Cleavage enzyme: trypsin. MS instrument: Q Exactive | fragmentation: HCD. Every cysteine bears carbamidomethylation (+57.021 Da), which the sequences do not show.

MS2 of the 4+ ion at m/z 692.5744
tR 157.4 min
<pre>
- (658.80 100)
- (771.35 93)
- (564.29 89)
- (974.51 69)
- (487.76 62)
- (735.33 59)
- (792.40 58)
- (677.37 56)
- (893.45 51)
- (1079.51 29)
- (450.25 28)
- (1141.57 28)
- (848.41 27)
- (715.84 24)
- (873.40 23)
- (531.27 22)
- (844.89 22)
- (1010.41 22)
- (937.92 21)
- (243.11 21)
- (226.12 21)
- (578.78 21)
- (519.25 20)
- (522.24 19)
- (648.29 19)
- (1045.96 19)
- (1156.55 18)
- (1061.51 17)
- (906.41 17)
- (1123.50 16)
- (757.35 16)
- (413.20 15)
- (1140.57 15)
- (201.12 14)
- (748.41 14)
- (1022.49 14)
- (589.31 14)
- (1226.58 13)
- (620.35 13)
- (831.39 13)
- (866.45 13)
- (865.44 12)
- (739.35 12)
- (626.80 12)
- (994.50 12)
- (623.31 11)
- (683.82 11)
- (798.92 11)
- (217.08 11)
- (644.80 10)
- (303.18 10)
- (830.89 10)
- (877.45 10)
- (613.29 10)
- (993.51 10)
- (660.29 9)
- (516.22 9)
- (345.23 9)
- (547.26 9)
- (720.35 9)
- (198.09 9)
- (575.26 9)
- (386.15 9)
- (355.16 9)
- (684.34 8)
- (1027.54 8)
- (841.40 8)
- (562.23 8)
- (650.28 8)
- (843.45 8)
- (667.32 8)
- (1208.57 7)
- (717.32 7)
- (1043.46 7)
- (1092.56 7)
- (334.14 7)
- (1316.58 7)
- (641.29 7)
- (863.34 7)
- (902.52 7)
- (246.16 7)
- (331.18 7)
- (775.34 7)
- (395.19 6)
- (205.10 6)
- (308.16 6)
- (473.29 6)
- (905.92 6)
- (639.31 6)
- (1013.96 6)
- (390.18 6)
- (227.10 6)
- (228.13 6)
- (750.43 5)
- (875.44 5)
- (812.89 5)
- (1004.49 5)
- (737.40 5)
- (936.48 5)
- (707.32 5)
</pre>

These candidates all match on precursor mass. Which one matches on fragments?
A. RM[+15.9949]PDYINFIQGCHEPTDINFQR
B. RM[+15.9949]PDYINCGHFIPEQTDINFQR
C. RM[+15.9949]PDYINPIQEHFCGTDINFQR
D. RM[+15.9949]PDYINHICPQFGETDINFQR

Choose D, RM[+15.9949]PDYINHICPQFGETDINFQR. b and y ions that find a matching peak: 11 for A, 12 for B, 11 for C and 22 for D.

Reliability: confident, 99%
Peak identities: 205.10: int(FG), 217.08: int(TD), 226.12: int(PQ), 228.13: int(IN), 303.18: y2, 334.14: int(FGE), 386.15: int(CPQ), 390.18: int(NFQ), 450.25: y3, 516.22: b4, 522.24: b8^2, 547.26: y4-17, 564.29: y4, 578.78: b9^2, 650.28: b10-17^2, 658.80: b10^2, 677.37: y5, 707.32: b11^2, 771.35: b12^2, 792.40: y6, 844.89: b13^2, 873.40: b14^2, 875.44: y7-18, 893.45: y7, 906.41: b7, 937.92: b15^2, 1004.49: y8-18, 1022.49: y8, 1045.96: b17^2, 1079.51: y9, 1092.56: b9-64, 1156.55: b9, 1208.57: y10-18, 1226.58: y10, 1316.58: b10